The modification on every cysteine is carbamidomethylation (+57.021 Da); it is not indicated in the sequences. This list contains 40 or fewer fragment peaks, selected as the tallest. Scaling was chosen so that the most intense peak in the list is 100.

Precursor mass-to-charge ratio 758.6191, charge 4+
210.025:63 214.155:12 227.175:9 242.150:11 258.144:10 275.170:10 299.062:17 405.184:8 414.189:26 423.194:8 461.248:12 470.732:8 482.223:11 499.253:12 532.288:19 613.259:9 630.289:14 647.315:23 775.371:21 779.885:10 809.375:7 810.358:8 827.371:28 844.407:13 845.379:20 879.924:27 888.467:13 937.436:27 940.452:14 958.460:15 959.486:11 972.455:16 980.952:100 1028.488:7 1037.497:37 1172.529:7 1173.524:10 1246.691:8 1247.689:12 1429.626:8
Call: QIEQMQSLISDAEERGEQALQDAWQK
Est. probability: 99%
Modified residues: none; Calculated mass: 3030.4353 Da; Precursor mass error: +4.0 ppm; Measured neutral mass: 3030.447 Da
Annotated peaks: y2 at 275.170, y3 at 461.248, y4 at 532.288, y5 at 647.315, y6 at 775.371, y7 at 888.467, y8 at 959.486, y13²⁺ at 779.885, y14²⁺ at 844.407, y16²⁺ at 937.436, y17²⁺ at 980.952, y18²⁺ at 1037.497, b2 at 242.150, b4 at 499.253, b5 at 630.289, b7 at 845.379, b8 at 958.460, b15²⁺ at 879.924, y2-NH3 at 258.144, y17-NH3²⁺ at 972.455, b4-NH3 at 482.223, b5-NH3 at 613.259, b7-H2O at 827.371, b8-H2O at 940.452, a2 at 214.155, int(LI) at 227.175

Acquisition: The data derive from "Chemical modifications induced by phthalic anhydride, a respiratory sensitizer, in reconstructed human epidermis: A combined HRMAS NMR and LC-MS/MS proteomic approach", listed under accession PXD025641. This one is from Homo sapiens. Sample conditions: material: reconstructed human epidermis. Digestion: trypsin. These spectra were measured on Q Exactive HF.